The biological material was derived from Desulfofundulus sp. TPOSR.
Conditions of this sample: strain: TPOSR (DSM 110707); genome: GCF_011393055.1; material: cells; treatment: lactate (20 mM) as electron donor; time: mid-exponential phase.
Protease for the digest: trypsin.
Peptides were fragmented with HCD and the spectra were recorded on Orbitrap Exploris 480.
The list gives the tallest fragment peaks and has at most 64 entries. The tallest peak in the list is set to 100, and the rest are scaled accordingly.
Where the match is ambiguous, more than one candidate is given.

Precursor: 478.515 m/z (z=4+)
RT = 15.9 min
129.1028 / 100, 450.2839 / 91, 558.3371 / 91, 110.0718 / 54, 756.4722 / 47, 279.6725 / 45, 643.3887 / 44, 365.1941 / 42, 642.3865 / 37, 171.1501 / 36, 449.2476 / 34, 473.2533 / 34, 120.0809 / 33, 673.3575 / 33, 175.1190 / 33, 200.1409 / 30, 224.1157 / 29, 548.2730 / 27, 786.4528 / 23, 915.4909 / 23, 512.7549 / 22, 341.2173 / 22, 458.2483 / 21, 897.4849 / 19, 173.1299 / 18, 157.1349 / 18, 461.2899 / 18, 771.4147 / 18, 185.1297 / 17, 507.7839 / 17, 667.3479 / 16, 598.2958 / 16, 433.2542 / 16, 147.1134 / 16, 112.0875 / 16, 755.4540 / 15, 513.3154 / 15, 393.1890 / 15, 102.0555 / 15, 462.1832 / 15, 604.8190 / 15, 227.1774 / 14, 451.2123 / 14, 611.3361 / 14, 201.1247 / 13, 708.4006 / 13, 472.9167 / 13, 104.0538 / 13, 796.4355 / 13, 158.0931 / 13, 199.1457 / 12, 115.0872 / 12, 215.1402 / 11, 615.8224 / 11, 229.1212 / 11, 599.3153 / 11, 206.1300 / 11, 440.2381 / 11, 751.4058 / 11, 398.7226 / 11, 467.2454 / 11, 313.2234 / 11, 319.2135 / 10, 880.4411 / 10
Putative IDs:
1. VVRTPQDTVEIDPTGKR [99%]
Calculated mass: 1910.0221 Da
Share of listed intensity explained: 34%
Bond coverage: 10 of 16
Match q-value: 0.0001
From protein: YlxR domain-containing protein (SAMN02745219_00305, A0A1M6B4R7)
What each peak is: imm E at 102.06 | imm R-NH3 at 112.09 | y(1)-NH3 at 158.09 | a(2) at 171.15 | y(1) at 175.12 | b(2) at 199.15 | y(5)++ at 279.67 | b(7)++ at 398.72 | b(8)-H2O++ at 440.24 | b(8)++ at 449.25 | y(8)++ at 458.25 | y(4) at 461.29 | y(9)++ at 507.78 | y(5) at 558.34 | b(11)-NH3++ at 611.34 | y(11)++ at 615.82 | y(6) at 673.36 | y(7) at 786.45 | b(7) at 796.44 | b(8)-NH3 at 880.44 | b(8) at 897.48 | y(8) at 915.49